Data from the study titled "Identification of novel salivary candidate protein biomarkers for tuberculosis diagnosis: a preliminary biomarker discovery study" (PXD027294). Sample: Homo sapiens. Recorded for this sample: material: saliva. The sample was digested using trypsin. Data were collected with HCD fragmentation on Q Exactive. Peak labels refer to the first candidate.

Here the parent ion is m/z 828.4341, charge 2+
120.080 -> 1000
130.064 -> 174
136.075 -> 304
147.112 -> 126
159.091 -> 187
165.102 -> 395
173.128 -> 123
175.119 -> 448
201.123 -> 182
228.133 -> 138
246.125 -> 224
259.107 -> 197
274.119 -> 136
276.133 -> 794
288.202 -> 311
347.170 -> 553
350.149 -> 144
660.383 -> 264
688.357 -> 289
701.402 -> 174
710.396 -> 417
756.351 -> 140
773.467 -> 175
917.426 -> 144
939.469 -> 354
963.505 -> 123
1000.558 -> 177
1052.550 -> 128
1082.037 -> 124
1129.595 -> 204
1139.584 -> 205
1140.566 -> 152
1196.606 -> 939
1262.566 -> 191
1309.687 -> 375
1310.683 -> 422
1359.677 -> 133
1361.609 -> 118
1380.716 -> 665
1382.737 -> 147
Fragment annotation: 175.119 y1+ +R | 710.396 y5+ | 939.469 y7+ +ND | 1052.550 y8+ +L | 1139.584 y9+ +S | 1196.606 y10+ +G | 1309.687 y11+ +L | 1380.716 y12+ +A | 276.133 b2+ +FQ | 347.170 b3+ +A | 259.107 b2-NH3+ | 173.128 int(SL-CO) | 201.123 int(SL) | 228.133 int(LN) | 120.080 immonium F | 1310.683 y11+ M+1
First choice: FQALGSLNDLQFFR (confidence 99%)
Modifications: none
Molecular formula: C77H114N20O21
Precursor error: +4.2 ppm
Cleavages seen: 8 of 13
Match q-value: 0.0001
Protein match: Zinc-alpha-2-glycoprotein (AZGP1, P25311)
Location: 47-60
Protein's organism: Homo sapiens
Observed mass: 1654.854 Da
Peptide ends: one end was not made by the enzyme